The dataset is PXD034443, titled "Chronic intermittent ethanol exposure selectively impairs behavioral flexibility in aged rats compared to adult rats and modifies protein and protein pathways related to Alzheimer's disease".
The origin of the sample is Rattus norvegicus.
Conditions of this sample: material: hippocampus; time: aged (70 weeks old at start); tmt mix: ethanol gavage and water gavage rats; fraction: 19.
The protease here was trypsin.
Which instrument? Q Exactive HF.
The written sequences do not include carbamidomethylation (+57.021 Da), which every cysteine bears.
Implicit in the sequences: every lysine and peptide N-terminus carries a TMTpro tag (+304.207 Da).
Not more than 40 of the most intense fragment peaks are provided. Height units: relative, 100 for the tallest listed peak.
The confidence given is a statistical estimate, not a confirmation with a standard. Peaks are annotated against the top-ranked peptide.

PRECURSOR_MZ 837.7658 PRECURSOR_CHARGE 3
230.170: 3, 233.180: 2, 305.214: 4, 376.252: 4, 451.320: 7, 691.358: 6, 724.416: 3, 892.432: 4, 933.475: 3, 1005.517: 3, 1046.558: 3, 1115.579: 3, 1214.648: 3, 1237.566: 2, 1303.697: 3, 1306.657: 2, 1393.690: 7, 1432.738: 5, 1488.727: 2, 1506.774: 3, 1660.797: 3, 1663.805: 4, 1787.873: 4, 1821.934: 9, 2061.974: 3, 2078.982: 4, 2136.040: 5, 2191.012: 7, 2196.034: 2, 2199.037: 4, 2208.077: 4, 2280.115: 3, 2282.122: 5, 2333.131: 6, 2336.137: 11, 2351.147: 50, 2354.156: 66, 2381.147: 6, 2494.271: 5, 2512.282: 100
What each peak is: intact tag (305.21), b1+ (376.25), y1+ (451.32), b4+ (691.36), y4+ (724.42), b6+ (892.43), b7+ (1005.52), y10+ (1306.66), y11+ (1393.69), y12+ (1506.77), b15+ (1787.87), y18+ (2136.04)
Best match: AAEDSNLISGFGVAEGSEK + a sodium ion in place of a proton (+21.982 Da) (site open) (40%)
Observed mass: 2510.276 Da